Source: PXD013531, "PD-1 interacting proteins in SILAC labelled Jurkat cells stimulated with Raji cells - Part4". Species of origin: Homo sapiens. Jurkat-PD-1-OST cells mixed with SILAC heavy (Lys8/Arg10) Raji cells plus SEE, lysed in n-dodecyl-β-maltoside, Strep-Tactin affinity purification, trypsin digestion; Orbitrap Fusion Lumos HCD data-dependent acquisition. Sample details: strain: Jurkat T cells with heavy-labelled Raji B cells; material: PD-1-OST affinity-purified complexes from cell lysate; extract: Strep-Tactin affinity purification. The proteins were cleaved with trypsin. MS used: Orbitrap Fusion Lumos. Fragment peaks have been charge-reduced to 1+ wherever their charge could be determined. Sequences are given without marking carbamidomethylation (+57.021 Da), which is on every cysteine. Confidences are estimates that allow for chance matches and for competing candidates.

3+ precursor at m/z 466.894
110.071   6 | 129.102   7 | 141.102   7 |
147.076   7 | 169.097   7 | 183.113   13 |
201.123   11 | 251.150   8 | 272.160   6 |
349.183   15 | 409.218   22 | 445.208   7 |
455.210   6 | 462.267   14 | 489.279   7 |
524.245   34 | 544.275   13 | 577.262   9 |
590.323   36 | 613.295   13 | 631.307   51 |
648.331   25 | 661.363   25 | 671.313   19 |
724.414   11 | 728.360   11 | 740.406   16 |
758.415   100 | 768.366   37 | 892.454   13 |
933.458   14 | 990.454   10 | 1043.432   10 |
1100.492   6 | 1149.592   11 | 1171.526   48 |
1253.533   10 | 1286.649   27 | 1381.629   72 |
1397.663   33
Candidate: YR(+10)DVSPFDHSR(+10) [secure]
Mods: a heavy SILAC label on R2 and a heavy SILAC label on R11
Elemental formula: C48[13C]12H87N11[15N]8O19
Intensity explained: 29%
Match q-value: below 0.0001
Species: Homo sapiens
Residues whose order the peaks leave open: Y1-D3, S10-R11
Marked peaks:
631.307	b5
768.366	y6
524.245	y4
409.218	y3
671.313	y5
613.295	b5-H2O
544.275	b4
728.360	b6
990.454	b8
445.208	b3
272.160	y2
110.071	immonium H